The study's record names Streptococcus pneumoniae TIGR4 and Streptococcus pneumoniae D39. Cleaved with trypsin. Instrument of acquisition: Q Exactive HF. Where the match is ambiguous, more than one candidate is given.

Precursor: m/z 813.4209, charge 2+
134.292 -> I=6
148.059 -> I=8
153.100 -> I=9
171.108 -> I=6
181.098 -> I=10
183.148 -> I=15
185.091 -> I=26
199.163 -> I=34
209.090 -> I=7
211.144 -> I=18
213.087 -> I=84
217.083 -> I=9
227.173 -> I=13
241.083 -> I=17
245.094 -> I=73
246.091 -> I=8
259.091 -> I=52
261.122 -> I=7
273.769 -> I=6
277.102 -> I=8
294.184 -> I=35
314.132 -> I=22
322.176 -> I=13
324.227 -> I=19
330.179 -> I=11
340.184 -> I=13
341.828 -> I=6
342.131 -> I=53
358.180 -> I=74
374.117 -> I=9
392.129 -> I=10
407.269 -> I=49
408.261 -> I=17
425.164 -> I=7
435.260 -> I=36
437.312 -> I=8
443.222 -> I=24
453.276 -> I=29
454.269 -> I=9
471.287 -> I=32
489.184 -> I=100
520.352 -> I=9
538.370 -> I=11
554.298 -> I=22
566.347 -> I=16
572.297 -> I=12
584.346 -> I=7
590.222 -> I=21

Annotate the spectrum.
mz,ion
148.059,y1
277.102,y2
392.129,y3
489.184,y4
590.222,y5
340.184,b3
453.276,b4
566.347,b5
259.091,y2-H2O
374.117,y3-H2O
209.090,b2-H2O
322.176,b3-H2O
435.260,b4-H2O
314.132,int. TPD
324.227,int. PII
358.180,int. IPM(ox)
437.312,int. PIII

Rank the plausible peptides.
{"EPIIIPM(ox)ILTPDEE": "99%"}

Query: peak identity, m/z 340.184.
m/z 340.184 is due to b3, that is, the first 3 residues (EPI), charge 1+.

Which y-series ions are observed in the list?
y1, y2, y3, y4 and y5.